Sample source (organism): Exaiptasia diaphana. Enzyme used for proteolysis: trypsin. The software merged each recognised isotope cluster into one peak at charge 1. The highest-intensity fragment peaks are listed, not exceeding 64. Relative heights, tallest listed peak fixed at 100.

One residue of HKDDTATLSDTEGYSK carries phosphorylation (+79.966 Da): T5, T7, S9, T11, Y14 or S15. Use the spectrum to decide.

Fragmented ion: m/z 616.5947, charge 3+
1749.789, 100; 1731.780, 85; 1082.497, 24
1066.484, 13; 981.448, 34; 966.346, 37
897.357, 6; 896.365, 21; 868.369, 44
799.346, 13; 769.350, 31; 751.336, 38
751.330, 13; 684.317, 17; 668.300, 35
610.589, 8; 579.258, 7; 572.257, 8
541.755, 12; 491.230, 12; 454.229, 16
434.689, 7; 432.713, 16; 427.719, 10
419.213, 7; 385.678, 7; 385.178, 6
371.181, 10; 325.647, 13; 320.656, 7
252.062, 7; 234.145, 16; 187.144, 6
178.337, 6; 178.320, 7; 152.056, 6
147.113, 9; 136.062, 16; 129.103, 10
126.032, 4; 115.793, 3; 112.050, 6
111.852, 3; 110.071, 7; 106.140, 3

The modified residue is S9: HKDDTATLS(+79.97)DTEGYSK. A fit to b(7)(2+) at 385.178, b(7) at 769.350 and y(8) at 966.346 is obtained with S9 and not with T7. Take y(6) at 684.317 and y(7) at 799.346: this evidence fits S9 and not T11. Take b(6) at 668.300, b(7) at 769.350 and y(8) at 966.346: this evidence fits S9 and not T5.

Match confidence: near certain
What each peak is: 110.07 imm H, 129.10 y(1)-H2O, 147.11 y(1), 234.15 y(2), 325.65 b(6)-H2O(2+), 385.18 b(7)(2+), 432.71 b(8)-H2O(2+), 434.69 y(8)-H3PO4(2+), 454.23 y(4), 491.23 y(9)-H3PO4(2+), 541.76 y(10)-H3PO4(2+), 579.26 b(5)-H2O, 610.59 precursor-H2O(3+), 668.30 b(6), 684.32 y(6), 751.34 b(7)-H2O, 769.35 b(7), 799.35 y(7), 868.37 y(8)-H3PO4, 966.35 y(8), 981.45 y(9)-H3PO4, 1066.48 b(10)-H3PO4, 1082.50 y(10)-H3PO4